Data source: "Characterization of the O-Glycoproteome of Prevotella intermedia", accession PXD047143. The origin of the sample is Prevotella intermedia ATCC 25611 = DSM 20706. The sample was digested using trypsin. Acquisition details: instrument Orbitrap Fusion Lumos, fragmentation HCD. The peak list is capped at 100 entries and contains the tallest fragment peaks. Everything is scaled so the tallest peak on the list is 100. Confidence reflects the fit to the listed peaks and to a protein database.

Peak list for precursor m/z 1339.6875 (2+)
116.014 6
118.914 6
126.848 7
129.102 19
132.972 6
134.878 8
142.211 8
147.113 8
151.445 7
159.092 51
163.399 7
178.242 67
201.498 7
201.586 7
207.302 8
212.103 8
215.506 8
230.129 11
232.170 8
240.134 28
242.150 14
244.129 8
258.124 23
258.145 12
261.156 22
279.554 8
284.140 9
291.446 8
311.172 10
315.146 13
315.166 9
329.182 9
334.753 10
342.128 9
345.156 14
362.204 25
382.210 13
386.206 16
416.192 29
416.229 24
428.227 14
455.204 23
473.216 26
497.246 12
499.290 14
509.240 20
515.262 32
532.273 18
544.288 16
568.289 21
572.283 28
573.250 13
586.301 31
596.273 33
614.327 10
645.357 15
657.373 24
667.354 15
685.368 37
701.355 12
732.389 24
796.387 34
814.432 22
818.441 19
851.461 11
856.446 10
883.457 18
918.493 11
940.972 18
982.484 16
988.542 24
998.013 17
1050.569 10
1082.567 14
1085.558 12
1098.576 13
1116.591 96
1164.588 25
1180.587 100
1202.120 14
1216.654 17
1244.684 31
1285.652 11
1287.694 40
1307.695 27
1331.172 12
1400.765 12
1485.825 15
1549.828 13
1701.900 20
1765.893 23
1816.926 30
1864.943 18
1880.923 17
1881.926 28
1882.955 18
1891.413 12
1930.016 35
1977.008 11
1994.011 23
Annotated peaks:
147.113  y1+
261.156  y2+
362.204  y3+
509.240  y4+
596.273  y5+
796.387  y7+
982.484  y9+
1180.587  y11+
1549.828  y14+
1765.893  y16+
883.457  y16++
1880.923  y17+
940.972  y17++
1994.011  y18+
1082.567  y20++
258.145  b3+
515.262  b5+
572.283  b6+
685.368  b7+
129.102  y1-H2O+
244.129  y2-NH3+
532.273  y5-CH4SO+
645.357  y6-CH4SO+
732.389  y7-CH4SO+
918.493  y9-CH4SO+
1116.591  y11-CH4SO+
1244.684  y12-CH4SO+
1485.825  y14-CH4SO+
1701.900  y16-CH4SO+
851.461  y16-CH4SO++
1816.926  y17-CH4SO+
1930.016  y18-CH4SO+
1050.569  y20-CH4SO++
1202.120  y22-H2O++
240.134  b3-H2O+
497.246  b5-H2O+
667.354  b7-H2O+
544.288  a6+
657.373  a7+
1307.695  prec-CH4SO++
1331.172  prec-NH3++
242.150  internal-AGI
315.146  internal-WAG
345.156  internal-SAW
416.192  internal-SAWA
428.227  internal-WAGI
499.290  internal-ELQK
159.092  Imm-W
1881.926  y17+ iso1
ID: VSAWAGIIN(deam)SELQKPTSVSLSM(ox)TNK (confidence 0.95)
Chemical formula: C116H192N30O40S
Monoisotopic mass: 2677.3633 Da
Error: -1.1 ppm
Matched intensity: 61%
Backbone bonds with an ion: 15 of 24
Measured neutral mass: 2677.360 Da
Order not shown by the fragments: V1-A3, W4-A5, S10-E11, L12-K14, P15-T16, S17-V18, S19-L20